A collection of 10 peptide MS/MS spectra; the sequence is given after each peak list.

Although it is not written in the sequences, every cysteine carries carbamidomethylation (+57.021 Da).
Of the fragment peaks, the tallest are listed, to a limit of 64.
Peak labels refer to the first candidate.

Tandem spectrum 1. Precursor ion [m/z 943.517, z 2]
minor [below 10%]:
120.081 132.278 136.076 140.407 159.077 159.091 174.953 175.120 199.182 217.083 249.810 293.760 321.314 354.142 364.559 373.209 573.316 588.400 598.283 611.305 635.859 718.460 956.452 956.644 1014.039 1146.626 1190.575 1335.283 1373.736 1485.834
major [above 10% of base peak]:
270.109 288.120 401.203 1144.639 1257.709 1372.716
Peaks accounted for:
ion	m/z
Imm-F	120.081
b2	159.077
y1	175.120
int(SE)	217.083
b3-H2O	270.109
b3	288.120
a4	373.209
b4	401.203
b6-H2O	611.305
y6	718.460
y10	1144.639
y13	1485.834
Sequences that fit:
  ASEILDLPEEAAFLVLR (0.90)
Share of listed intensity explained: 70%; Source protein: E3 ubiquitin-protein ligase (Tb06.4F7.690, Q585X6); Precursor neutral mass: 1885.019 Da

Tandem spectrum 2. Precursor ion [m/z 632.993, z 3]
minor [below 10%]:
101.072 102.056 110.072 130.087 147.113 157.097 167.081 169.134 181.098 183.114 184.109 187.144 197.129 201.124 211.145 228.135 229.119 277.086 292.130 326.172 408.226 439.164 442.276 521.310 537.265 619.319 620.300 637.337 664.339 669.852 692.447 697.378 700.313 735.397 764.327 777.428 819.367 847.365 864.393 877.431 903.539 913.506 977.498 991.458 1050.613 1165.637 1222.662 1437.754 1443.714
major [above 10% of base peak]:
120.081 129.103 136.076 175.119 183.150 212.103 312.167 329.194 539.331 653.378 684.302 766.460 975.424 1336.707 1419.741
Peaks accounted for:
ion	m/z
Imm-Q	101.072
Imm-E	102.056
a2	129.103
Imm-Y	136.076
b2	157.097
int(VP-CO)	169.134
y1	175.119
int(PI-CO)	183.150
int(PN-CO)	184.109
int(VP)	197.129
int(VE-CO)	201.124
int(PI)	211.145
int(PN)	212.103
int(LN)	228.135
int(VE)	229.119
int(EM(ox))	277.086
int(YQ)	292.130
y3-NH3	312.167
int(PVE)	326.172
y3	329.194
int(VPNP)	408.226
int(M(ox)YQ)	439.164
y4	442.276
int(PNPVE)	537.265
y5	539.331
y6	653.378
int(PNPVEM(ox))	684.302
int(PVEM(ox)YQ)	764.327
y7	766.460
Sequences that fit:
  GVPNPVEM(ox)YQLNPIPGR (0.90)
Share of listed intensity explained: 68%; Precursor neutral mass: 1895.957 Da

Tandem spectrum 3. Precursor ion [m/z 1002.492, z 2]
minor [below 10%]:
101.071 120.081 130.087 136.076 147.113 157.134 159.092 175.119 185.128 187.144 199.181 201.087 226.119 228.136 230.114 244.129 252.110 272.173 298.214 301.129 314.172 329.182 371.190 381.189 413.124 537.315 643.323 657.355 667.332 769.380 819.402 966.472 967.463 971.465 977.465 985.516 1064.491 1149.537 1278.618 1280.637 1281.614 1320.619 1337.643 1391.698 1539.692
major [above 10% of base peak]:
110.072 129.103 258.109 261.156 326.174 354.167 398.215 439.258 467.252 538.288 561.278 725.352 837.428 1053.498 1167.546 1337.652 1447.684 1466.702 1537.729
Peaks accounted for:
ion	m/z
Imm-Q	101.071
Imm-H	110.072
y1-H2O	129.103
y1-NH3	130.087
Imm-Y	136.076
y1	147.113
int(LA-CO)	157.134
int(LA)	185.128
int(AE)	201.087
int(LN)	228.136
y2-NH3	244.129
int(HN)	252.110
int(AEG)	258.109
y2	261.156
int(LLA)	298.214
int(YH)	301.129
int(LAE)	314.172
a3	326.174
b3	354.167
int(LAEG)	371.190
y3-NH3	381.189
y3	398.215
a4	439.258
b4	467.252
b5	538.288
y4	561.278
b6	667.332
b8	837.428
y7	966.472
y8	1053.498
b11-H2O	1149.537
b11	1167.546
b12	1280.637
y11-NH3	1320.619
y11	1337.652
y12	1466.702
y13	1537.729
Sequences that fit:
  (pyro)-QELLAEGLNSELYYHNK (0.99)
Share of listed intensity explained: 80%; Source protein: Eukaryotic translation initiation factor 5B (28H13.240, Q586X2); Precursor neutral mass: 2002.969 Da

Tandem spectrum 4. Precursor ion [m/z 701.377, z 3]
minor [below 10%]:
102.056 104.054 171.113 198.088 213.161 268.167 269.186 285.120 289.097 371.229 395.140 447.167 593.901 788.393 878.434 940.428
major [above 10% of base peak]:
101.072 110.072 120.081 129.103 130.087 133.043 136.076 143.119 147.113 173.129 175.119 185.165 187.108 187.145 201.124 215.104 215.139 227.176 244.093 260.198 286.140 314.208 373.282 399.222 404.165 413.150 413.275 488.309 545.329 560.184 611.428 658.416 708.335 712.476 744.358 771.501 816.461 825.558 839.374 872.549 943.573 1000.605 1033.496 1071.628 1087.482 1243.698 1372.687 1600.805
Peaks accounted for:
ion	m/z
y1-H2O	129.103
y1-NH3	130.087
Imm-C(cam)	133.043
int(IG-CO)	143.119
y1	147.113
int(IG)	171.113
a2	173.129
int(IV-CO)	185.165
int(VS)	187.108
y3++	187.145
b2	201.124
int(IV)	213.161
int(TL)	215.139
int(LI)	227.176
int(AGD)	244.093
y2	260.198
int(IGD)	286.140
int(GCA)	289.097
b3	314.208
y3	373.282
int(LIGD)	399.222
b4	413.275
y4	488.309
y5	545.329
y6	658.416
y7	771.501
b8	788.393
y8	872.549
y9	943.573
y10	1000.605
y13	1243.698
Sequences that fit:
  SLIVSGCAAGDAGATLIGDLLK (0.99)
Share of listed intensity explained: 61%; Source protein: Paraflagellar rod component (Tb10.6k15.0810, Q38A18); Precursor neutral mass: 2101.109 Da

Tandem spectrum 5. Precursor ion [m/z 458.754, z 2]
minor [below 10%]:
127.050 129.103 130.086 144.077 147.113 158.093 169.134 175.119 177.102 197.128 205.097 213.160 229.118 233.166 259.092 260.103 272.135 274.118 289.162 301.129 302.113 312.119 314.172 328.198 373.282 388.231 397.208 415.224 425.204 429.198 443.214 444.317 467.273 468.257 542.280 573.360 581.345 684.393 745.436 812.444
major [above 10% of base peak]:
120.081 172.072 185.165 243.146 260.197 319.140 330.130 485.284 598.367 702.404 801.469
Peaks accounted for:
ion	m/z
Imm-F	120.081
a2	144.077
y1-NH3	158.093
int(PV-CO)	169.134
b2	172.072
y1	175.119
int(GF-CO)	177.102
int(PV)	197.128
int(GF)	205.097
y5++	243.146
y3-NH3	272.135
y3	289.162
b3-H2O	301.129
b3-NH3	302.113
b3	319.140
y4	388.231
y5-NH3	468.257
y5	485.284
y6-NH3	581.345
y6	598.367
y7	745.436
Sequences that fit:
  NGFLPVGGR (0.99)
Share of listed intensity explained: 58%; Source protein: 3-methylcrotonyl-CoA carboxylase, putative (Tb08.10K10.840, Q57YQ4); Precursor neutral mass: 915.493 Da

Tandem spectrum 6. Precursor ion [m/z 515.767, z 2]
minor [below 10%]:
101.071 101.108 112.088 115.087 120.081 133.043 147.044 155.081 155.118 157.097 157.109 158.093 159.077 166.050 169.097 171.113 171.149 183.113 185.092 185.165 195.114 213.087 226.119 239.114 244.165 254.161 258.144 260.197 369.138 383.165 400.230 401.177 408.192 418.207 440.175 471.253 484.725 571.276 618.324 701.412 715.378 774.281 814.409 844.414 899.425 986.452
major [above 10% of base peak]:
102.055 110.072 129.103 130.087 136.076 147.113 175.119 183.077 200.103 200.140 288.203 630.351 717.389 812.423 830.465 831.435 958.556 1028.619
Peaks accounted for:
ion	m/z
Imm-Q	101.071
Imm-R-NH3	112.088
y1-H2O	157.109
y1-NH3	158.093
y1	175.119
b2-NH3	183.077
b2	200.103
b4-H2O	383.165
b4	401.177
y3	418.207
y5	630.351
y6	717.389
y7-NH3	814.409
y7	831.435
Sequences that fit:
  AQNSIVQDR (0.99)
Share of listed intensity explained: 31%; Source protein: Dynein heavy chain, putative (Tb11.02.0760, Q386I6); Precursor neutral mass: 1029.519 Da

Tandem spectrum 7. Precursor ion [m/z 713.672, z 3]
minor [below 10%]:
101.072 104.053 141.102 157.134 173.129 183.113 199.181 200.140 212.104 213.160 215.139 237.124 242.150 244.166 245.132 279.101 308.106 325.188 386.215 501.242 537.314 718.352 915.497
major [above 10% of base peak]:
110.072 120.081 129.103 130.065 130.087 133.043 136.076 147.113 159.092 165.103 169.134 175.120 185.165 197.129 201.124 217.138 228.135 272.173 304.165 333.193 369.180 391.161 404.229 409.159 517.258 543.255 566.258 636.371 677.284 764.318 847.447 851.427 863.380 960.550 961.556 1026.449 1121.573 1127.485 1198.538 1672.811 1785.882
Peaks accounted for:
ion	m/z
Imm-M	104.053
Imm-C(cam)	133.043
Imm-Y	136.076
y1	175.120
a2	217.138
b2	245.132
y2	272.173
int(PVGD)	369.180
y3	386.215
y4	517.258
y5	677.284
y6	764.318
y7	863.380
y8	1026.449
y9	1127.485
y10	1198.538
Sequences that fit:
  LMPVGDNTLATYVSCMNPR (0.99)
Share of listed intensity explained: 34%; Source protein: START domain-containing protein (Tb10.70.4930, Q38BX2); Precursor neutral mass: 2137.994 Da

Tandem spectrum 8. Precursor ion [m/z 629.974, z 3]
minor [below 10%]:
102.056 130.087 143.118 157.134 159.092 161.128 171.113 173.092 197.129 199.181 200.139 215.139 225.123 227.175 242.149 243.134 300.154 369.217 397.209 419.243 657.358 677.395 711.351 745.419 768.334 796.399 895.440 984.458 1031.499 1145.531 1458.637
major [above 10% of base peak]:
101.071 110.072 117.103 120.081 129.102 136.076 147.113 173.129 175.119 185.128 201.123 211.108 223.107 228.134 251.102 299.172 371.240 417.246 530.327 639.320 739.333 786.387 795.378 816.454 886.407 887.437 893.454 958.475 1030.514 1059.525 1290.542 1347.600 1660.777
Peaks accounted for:
ion	m/z
Imm-Q	101.071
Imm-E	102.056
Imm-H	110.072
Imm-F	120.081
Imm-Y	136.076
int(AL-CO)	157.134
y1	175.119
int(AL)	185.128
int(PV)	197.129
a2	200.139
b2-NH3	211.108
int(LE-CO)	215.139
int(LE-H2O)	225.123
b2	228.134
int(LE)	243.134
b3	299.172
y3	371.240
y13++	795.378
y6	796.399
y15-NH3++	886.407
y7	893.454
y8	1030.514
y9	1145.531
y12-H2O	1458.637
y14	1660.777
Sequences that fit:
  VQALEAMDHPYFDPVR (0.99)
Share of listed intensity explained: 55%; Source protein: non-specific serine/threonine protein kinase (Tb09.211.4890, Q38D21); Precursor neutral mass: 1886.900 Da

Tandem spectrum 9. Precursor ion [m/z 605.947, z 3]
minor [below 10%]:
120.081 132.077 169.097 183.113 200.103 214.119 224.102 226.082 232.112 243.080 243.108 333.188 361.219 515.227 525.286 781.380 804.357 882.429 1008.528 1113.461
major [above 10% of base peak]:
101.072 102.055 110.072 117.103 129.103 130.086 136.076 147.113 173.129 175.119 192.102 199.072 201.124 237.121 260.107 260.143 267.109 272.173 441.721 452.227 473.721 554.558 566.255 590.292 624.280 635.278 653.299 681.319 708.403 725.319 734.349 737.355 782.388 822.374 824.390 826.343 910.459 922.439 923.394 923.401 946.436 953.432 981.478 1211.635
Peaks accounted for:
ion	m/z
Imm-Q	101.072
Imm-E	102.055
Imm-H	110.072
Imm-Y	136.076
y1	175.119
b2	267.109
y3	452.227
b5	566.255
y5	624.280
b6-H2O	635.278
b6	653.299
y6	725.319
b7-H2O	734.349
y7-H2O	804.357
y7	822.374
Sequences that fit:
  HEVEASVNQPTGDNYR (0.99)
Share of listed intensity explained: 31%; Source protein: Uncharacterized protein (10C8.240, Q587H1); Precursor neutral mass: 1814.819 Da

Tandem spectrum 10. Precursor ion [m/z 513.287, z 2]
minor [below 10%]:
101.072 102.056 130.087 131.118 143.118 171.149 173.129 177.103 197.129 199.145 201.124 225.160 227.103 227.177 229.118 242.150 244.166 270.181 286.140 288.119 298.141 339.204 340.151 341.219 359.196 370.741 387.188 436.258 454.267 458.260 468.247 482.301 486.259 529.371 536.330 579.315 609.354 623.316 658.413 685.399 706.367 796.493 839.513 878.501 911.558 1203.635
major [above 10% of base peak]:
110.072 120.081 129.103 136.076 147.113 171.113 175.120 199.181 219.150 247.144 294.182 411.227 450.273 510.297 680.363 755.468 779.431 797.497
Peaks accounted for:
ion	m/z
Imm-E	102.056
Imm-F	120.081
y1-H2O	129.103
y1-NH3	130.087
y1	147.113
int(VV-CO)	171.149
int(VT-CO)	173.129
int(VV)	199.145
int(VT)	201.124
a2	219.150
b2	247.144
int(EGV)	286.140
int(TEG)	288.119
y2	294.182
int(VTEG)	387.188
y4	450.273
y5	579.315
y6	680.363
y7	779.431
y8	878.501
Sequences that fit:
  FVVTEGVFK (0.99)
Share of listed intensity explained: 53%; Source protein: serine C-palmitoyltransferase (Tb04.5E12.470, Q580D0); Precursor neutral mass: 1024.559 Da

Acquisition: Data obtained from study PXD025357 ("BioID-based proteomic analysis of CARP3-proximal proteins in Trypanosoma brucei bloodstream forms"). The sample analysed here came from Trypanosoma brucei. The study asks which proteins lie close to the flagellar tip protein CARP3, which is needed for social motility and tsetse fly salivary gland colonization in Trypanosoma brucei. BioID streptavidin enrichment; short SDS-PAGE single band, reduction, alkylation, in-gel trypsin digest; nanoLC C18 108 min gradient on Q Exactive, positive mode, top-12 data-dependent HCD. The protease used was trypsin. Instrument | Q Exactive. Fragment peaks have been charge-reduced to 1+ wherever their charge could be determined.